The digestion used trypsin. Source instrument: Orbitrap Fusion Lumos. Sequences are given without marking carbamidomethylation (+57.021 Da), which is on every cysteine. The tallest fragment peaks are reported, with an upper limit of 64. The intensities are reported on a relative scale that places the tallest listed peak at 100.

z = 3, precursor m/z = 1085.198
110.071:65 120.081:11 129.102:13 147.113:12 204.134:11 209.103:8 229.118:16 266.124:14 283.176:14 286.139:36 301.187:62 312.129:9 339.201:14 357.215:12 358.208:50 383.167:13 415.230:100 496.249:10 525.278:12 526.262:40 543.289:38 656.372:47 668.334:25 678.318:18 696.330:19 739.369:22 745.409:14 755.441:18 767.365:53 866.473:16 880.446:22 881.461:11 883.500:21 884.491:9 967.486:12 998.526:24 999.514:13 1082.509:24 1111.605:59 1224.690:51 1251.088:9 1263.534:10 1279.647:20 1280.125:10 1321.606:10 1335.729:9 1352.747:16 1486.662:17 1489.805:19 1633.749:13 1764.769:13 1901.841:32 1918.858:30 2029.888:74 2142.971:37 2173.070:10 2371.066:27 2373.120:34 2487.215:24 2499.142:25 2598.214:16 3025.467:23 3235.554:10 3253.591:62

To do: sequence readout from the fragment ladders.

The precursor ion (m/z 1085.198, charge 3+) has a neutral mass of 3252.572 Da.

From a start of water plus a proton (19.018), the y ions read from the C-terminal end:
y1 147.113: +128.095 = K
y2 204.134: +57.021 = G
y3 301.187: +97.053 = P
y4 358.208: +57.021 = G
y5 415.230: +57.022 = G
y6 543.289: +128.059 = Q
y7 656.372: +113.083 = L/I
y8 755.441: +99.069 = V
y9 883.500: +128.059 = Q
y10 998.526: +115.026 = D
y11 1111.605: +113.079 = L/I
y12 1224.690: +113.085 = L/I
y13 1352.747: +128.057 = Q
y14 1489.805: +137.058 = H
y ion 2487.215: +997.410 = a gap, left open
y ion 3025.467: +538.252 = a gap, left open
What is left from the last y ion to MH+: 228.11 = a gap consistent with D + L/I, or E + V, or M + P

The b series goes from the N-terminus, and its starting value is a proton (1.007):
b2 229.118: +228.111 = a gap consistent with D + L/I, or E + V, or M + P
b3 286.139: +57.021 = G
b ion 696.330: +410.191 = a gap, left open
b ion 767.365: +71.035 = A
b ion 880.446: +113.081 = L/I
b ion 967.486: +87.040 = S
b ion 1082.509: +115.023 = D
b ion 1486.662: +404.153 = a gap, left open
b ion 1633.749: +147.087 = F
b ion 1901.841: +268.092 = a gap consistent with H + M
b ion 2029.888: +128.047 = Q
b ion 2142.971: +113.083 = L/I
b ion 2371.066: +228.095 = a gap consistent with D + L/I, or E + V, or M + P, or N + N
b ion 2499.142: +128.076 = Q
b ion 2598.214: +99.072 = V

The complement of y 1489.805 lies 131.03 from b 1633.749: M

What the steps support is [gap 228.111]G[gap 410.191]ALSD[gap 404.153]FMHQLLDQVLQGGPGK; they leave the rest open. I and L are not distinguished.

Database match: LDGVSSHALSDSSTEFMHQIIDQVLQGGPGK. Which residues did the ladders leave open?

228.111 Da is LD, whose residues add up to 228.111.
410.191 Da is VSSH, whose residues add up to 410.191.
404.153 Da is SSTE, whose residues add up to 404.154.
The peptide's calculated mass is 3252.572 Da.

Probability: 0.99
Fragment assignments:
y5 415.230
b19 2029.888
imm(H) 110.071
y3 301.187
prec 3253.591
y11 1111.605
b8 767.365
y12 1224.690
y4 358.208
y7 656.372
y6-17 526.262
y6 543.289
b20 2142.971
b3 286.139
b18 1901.841
b22 2371.066
b23 2499.142
a7 668.334
b11 1082.509
y10 998.526
y23 2487.215
y29 3025.467
b9 880.446
a8 739.369
y9 883.500
b7 696.330
y14 1489.805
y8 755.441
b7-18 678.318
b15 1486.662
b24 2598.214
y13 1352.747
y9-17 866.473
b2 229.118
int. HQ 266.124
y14^2+ 745.409
y3-18 283.176
y18^2+ 999.514
b16 1633.749
y1-18 129.102
int. SSHA 383.167
b17 1764.769
b10 967.486
y1 147.113
imm(F) 120.081
y2 204.134
y13-17 1335.729
int. SSH 312.129
int. HA 209.103